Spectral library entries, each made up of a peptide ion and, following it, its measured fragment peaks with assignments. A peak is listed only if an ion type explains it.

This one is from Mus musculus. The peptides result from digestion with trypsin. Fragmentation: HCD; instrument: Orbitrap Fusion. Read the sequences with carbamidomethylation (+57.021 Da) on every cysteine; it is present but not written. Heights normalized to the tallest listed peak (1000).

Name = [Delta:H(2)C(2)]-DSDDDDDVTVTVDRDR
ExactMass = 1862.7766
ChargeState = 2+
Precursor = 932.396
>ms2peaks
175.119 Th / 520 [y1]
201.087 Th / 129 [a2]
229.084 Th / 84 [b2]
272.133 Th / 108 [y2-H2O]
290.149 Th / 146 [y2]
326.100 Th / 105 [b3-H2O]
344.106 Th / 87 [b3]
428.236 Th / 208 [y3-H2O]
429.220 Th / 109 [y3-NH3]
446.249 Th / 244 [y3]
459.139 Th / 128 [b4]
481.249 Th / 109 [y8^2]
530.792 Th / 930 [y9^2]
579.791 Th / 105 [y10-NH3^2]
588.304 Th / 648 [y10^2]
645.815 Th / 545 [y11^2]
703.335 Th / 401 [y12^2]
744.367 Th / 357 [y6-NH3]
760.851 Th / 471 [y13^2]
786.203 Th / 219 [b7-H2O]
843.432 Th / 105 [y7-NH3]
853.360 Th / 164 [y15-NH3^2]
861.875 Th / 1000 [y15^2]
923.389 Th / 164 [precursor-H2O^2]
944.475 Th / 375 [y8-NH3]
1158.563 Th / 119 [y10-NH3]
//
Assignment confidence: 85%